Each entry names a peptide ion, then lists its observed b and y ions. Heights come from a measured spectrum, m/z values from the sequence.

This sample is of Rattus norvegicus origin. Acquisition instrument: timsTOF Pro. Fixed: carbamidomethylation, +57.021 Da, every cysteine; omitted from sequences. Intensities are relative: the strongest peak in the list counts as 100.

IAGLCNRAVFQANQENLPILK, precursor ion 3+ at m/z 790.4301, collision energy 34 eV
> 242.150[28] b3+
> 260.197[42] y2+
> 355.234[37] b4+
> 413.755[49] y7++
> 470.334[94] y4+
> 477.785[49] y8++
> 478.261[52] b9++
> 515.265[44] b5+
> 534.806[40] y9++
> 551.795[62] b10++
> 570.325[45] y10++
> 583.418[25] y5+
> 615.824[75] b11++
> 634.354[51] y11++
> 651.343[44] b12++
> 697.461[28] y6+
> 707.888[29] y12++
> 708.364[100] b13++
> 772.394[54] b14++
> 785.409[70] b7+
> 826.503[14] y7+
> 836.915[25] b15++
> 856.446[42] b8+
> 893.936[23] b16++
> 928.013[34] y16++
> 950.478[36] b17++
> 954.562[38] y8+
> 955.514[23] b9+
> 1008.028[23] y17++
> 1068.605[48] y9+
> 1093.081[63] y19++
> 1102.583[25] b10+
> 1128.599[32] y20++
> 1139.642[18] y10+
> 1267.700[11] y11+
> 1301.678[35] b12+

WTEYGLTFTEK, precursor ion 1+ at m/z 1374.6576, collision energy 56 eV
> 417.177[100] b3+
> 524.271[29] y4+
> 750.346[56] b6+
> 795.425[41] y7+
> 958.488[74] y8+
> 1087.531[41] y9+
> 1099.510[49] b9+
> 1188.578[10] y10+

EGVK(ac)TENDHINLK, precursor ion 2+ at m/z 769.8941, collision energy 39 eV
> 286.140[33] b3+
> 374.240[100] y3+
> 456.245[35] b4+
> 487.324[24] y4+
> 557.293[45] b5+
> 624.383[28] y5+
> 686.336[34] b6+
> 739.410[42] y6+
> 800.378[21] b7+
> 853.453[29] y7+
> 915.405[30] b8+
> 982.495[20] y8+
> 1083.543[32] y9+
> 1253.648[18] y10+

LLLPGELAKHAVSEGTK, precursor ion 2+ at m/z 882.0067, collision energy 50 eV
> 227.175[100] b2+
> 305.182[34] y3+
> 340.259[51] b3+
> 434.225[65] y4+
> 494.334[31] b5+
> 521.257[64] y5+
> 620.325[26] y6+
> 623.376[32] b6+
> 691.362[39] y7+
> 736.460[28] b7+
> 807.497[24] b8+
> 828.421[66] y8+
> 935.592[31] b9+
> 956.516[19] y9+
> 1027.553[22] y10+
> 1140.637[22] y11+
> 1242.757[24] b12+
> 1269.680[31] y12+
> 1326.701[15] y13+
> 1423.754[27] y14+

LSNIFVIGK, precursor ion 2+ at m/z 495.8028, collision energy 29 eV
> 315.166[46] b3+
> 317.218[38] y3+
> 416.287[28] y4+
> 563.355[70] y5+
> 575.319[38] b5+
> 674.387[30] b6+
> 676.439[52] y6+
> 790.482[45] y7+
> 877.514[100] y8+

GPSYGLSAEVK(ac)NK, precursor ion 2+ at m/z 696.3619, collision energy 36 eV
> 242.114[6] b3+
> 261.156[77] y2+
> 405.177[40] b4+
> 431.261[41] y3+
> 462.198[40] b5+
> 530.330[48] y4+
> 575.282[43] b6+
> 659.372[43] y5+
> 730.409[48] y6+
> 817.441[100] y7+
> 862.394[42] b9+
> 930.525[49] y8+
> 961.463[28] b10+
> 987.547[56] y9+
> 1131.568[18] b11+
> 1150.610[38] y10+
> 1237.642[40] y11+
> 1245.611[26] b12+

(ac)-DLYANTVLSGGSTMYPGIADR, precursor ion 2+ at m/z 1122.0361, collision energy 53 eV
> 290.146[15] y2+
> 361.183[36] y3+
> 474.267[20] y4+
> 531.289[9] y5+
> 628.341[100] y6+
> 791.405[24] y7+
> 922.445[29] y8+
> 1023.493[12] y9+
> 1220.579[9] b12+
> 1452.667[9] b14+

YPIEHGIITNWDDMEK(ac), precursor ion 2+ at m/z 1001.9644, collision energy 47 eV
> 318.166[100] y2+
> 374.207[41] b3+
> 449.206[44] y3+
> 503.250[44] b4+
> 564.233[40] y4+
> 679.260[59] y5+
> 697.330[66] b6+
> 865.340[41] y6+
> 923.499[42] b8+
> 979.383[42] y7+
> 1024.546[62] b9+
> 1080.430[45] y8+
> 1138.589[46] b10+
> 1324.668[20] b11+
> 1439.695[36] b12+
> 1685.763[6] b14+

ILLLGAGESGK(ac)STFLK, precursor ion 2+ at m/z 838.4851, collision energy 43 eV
> 227.175[100] b2+
> 260.197[19] y2+
> 340.259[96] b3+
> 407.265[54] y3+
> 453.344[53] b4+
> 508.313[35] y4+
> 510.365[59] b5+
> 581.402[48] b6+
> 595.345[44] y5+
> 638.424[49] b7+
> 765.451[63] y6+
> 767.466[72] b8+
> 822.472[50] y7+
> 854.498[62] b9+
> 909.504[41] y8+
> 911.520[60] b10+
> 1038.547[80] y9+
> 1081.625[50] b11+
> 1095.568[44] y10+
> 1166.605[45] y11+
> 1223.627[66] y12+
> 1336.711[55] y13+
> 1449.795[31] y14+

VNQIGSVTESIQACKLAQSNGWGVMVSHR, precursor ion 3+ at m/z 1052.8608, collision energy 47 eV
> 342.177[57] b3+
> 455.261[78] b4+
> 512.283[75] b5+
> 785.409[46] y7+
> 950.967[78] y17++
> 1015.505[76] b10+
> 1071.538[65] y19++
> 1179.576[100] y21++
> 1230.100[92] y22++
> 1256.648[15] b12+
> 1264.632[48] b24++
> 1323.150[91] y24++
> 1351.661[87] y25++

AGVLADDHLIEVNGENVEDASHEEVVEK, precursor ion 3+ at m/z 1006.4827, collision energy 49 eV
> 375.224[64] y3+
> 474.292[68] y4+
> 514.256[91] y9++
> 571.770[100] y10++
> 603.335[97] y5+
> 636.291[52] y11++
> 642.309[46] b7+
> 685.825[69] y12++
> 732.377[64] y6+
> 742.847[58] y13++
> 779.368[72] b8+
> 807.368[74] y14++
> 835.879[86] y15++
> 869.436[42] y7+
> 892.452[88] b9+
> 892.900[57] y16++
> 942.435[59] y17++
> 956.468[48] y8+
> 995.971[53] b19++
> 1005.536[59] b10+
> 1027.505[9] y9+
> 1120.040[55] y20++
> 1134.579[51] b11+
> 1143.535[56] b22++
> 1188.569[34] y21++
> 1233.647[44] b12+
> 1271.575[41] y11+
> 1272.578[42] b24++
> 1303.596[32] y23++
> 1322.112[55] b25++
> 1339.115[62] y24++

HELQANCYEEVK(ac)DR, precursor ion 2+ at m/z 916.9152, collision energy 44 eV
> 267.109[99] b2+
> 290.146[42] y2+
> 380.193[78] b3+
> 460.251[47] y3+
> 508.251[96] b4+
> 559.320[78] y4+
> 579.289[100] b5+
> 688.362[83] y5+
> 693.331[56] b6+
> 817.405[36] y6+
> 853.362[51] b7+
> 980.468[27] y7+
> 1016.425[6] b8+
> 1140.499[23] y8+
> 1145.468[24] b9+
> 1254.542[40] y9+
> 1274.511[27] b10+
> 1325.579[44] y10+
> 1373.579[15] b11+
> 1453.638[13] y11+
> 1566.722[17] y12+
> 1658.712[13] b13+
> 1695.764[31] y13+

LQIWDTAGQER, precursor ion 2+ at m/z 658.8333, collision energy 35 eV
> 242.150[94] b2+
> 304.162[46] y2+
> 355.234[42] b3+
> 489.242[26] y4+
> 541.313[84] b4+
> 560.279[71] y5+
> 656.340[29] b5+
> 661.326[100] y6+
> 757.388[27] b6+
> 776.353[63] y7+
> 828.425[55] b7+
> 962.433[63] y8+
> 1075.517[78] y9+

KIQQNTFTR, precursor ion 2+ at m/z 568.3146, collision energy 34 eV
> 242.186[27] b2+
> 276.167[23] y2+
> 370.245[46] b3+
> 423.235[26] y3+
> 524.283[36] y4+
> 612.346[23] b5+
> 638.326[49] y5+
> 766.384[20] y6+
> 894.443[100] y7+
> 961.510[23] b8+
> 1007.527[44] y8+